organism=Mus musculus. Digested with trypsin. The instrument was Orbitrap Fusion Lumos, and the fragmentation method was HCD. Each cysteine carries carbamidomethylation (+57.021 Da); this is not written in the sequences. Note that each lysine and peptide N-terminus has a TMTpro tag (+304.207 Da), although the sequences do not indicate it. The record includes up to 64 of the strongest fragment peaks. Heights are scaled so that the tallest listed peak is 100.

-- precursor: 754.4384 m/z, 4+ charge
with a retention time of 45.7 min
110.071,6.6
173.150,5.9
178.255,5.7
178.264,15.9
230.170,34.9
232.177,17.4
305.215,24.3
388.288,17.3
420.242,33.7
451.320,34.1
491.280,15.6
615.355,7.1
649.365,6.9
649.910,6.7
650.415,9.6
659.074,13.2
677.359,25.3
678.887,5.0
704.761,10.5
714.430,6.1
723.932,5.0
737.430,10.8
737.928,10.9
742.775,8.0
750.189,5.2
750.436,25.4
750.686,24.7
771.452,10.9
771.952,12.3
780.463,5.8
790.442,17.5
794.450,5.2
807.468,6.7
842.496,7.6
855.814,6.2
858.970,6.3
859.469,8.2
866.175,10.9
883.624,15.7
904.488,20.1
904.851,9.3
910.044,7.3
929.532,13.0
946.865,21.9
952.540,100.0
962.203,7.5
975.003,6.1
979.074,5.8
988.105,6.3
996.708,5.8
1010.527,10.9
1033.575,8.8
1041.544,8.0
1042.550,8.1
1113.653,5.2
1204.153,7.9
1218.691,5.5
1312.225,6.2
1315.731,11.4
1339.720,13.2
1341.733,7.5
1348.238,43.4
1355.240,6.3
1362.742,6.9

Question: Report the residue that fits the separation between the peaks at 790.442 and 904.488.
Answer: With a residue mass of 114.043, asparagine (N) matches the gap of 114.046.

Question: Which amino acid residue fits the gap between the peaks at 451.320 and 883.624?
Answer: The residue matching the gap of 432.304 is lysine (K) with a TMTpro tag, residue mass 432.302.

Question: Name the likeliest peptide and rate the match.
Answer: DAWLNHKNECAAIKK
Estimated confidence: 0.99

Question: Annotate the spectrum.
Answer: imm H = 110.071, intact tag = 305.215, b1 = 420.242, y1 = 451.320, b2 = 491.280, a3 = 649.365, y6++ = 649.910, y6++ iso1 = 650.415, b3 = 677.359, y7++ = 714.430, b7++ = 737.430, b7++ iso1 = 737.928, prec-NH3++++ = 750.189, y8++ = 771.452, y8++ iso1 = 771.952, b4 = 790.442, b8++ = 794.450, b9++ = 858.970, b9++ iso1 = 859.469, y2 = 883.624, b5 = 904.488, y3 = 996.708, b6 = 1041.544, b6 iso1 = 1042.550

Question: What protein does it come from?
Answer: Histone-lysine N-methyltransferase Smyd1 (Smyd1, P97443), residues 81 to 95.

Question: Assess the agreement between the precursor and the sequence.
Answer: By calculation the m/z is 754.4392, which means an error of -1.1 ppm.

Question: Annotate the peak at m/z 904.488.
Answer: Peak at m/z 904.488, assigned b5: the first 5 residues (DAWLN), charge 1+.

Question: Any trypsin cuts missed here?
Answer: Yes; the enzyme missed 2, after K7 and K14.